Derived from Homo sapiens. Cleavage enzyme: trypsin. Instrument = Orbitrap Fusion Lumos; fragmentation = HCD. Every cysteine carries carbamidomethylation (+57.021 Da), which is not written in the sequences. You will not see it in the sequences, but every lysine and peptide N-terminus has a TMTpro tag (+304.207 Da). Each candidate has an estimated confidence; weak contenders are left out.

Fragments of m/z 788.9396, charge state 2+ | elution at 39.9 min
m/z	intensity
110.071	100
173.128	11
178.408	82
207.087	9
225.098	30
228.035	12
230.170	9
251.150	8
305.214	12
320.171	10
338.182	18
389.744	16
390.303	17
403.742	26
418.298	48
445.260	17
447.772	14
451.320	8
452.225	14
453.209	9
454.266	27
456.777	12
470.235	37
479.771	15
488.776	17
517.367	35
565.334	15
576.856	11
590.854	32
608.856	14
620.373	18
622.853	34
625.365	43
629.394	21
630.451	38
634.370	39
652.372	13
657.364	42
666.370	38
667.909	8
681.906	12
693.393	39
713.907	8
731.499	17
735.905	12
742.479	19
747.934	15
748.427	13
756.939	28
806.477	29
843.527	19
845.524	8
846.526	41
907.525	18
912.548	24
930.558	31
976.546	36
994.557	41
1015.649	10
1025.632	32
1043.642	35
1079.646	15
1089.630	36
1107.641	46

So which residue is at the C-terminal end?
N, asparagine.

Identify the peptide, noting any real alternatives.
1. LM(ox)QITSLHSLN, very high

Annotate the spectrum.
Imm-H: 110.07
b1: 418.30
b7: 1107.64
b9-H2O++: 657.36
b6: 994.56
b3: 693.39
b9++: 666.37
y4: 470.24
b6-H2O: 976.55
b7-H2O: 1089.63
b7-CH4SO: 1043.64
b8++: 622.85
b6-CH4SO: 930.56
b4: 806.48
parent-CH4SO++: 756.94
b3-CH4SO: 629.39
b5-CH4SO: 843.53
b4-CH4SO: 742.48
b5: 907.53
SLH internal: 338.18
a1: 390.30
b2: 565.33
a7: 1079.65
y4-H2O: 452.23
tag ion: 305.21
SLH-H2O internal: 320.17
y4-NH3: 453.21
b10-H2O++: 713.91

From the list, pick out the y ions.
y4.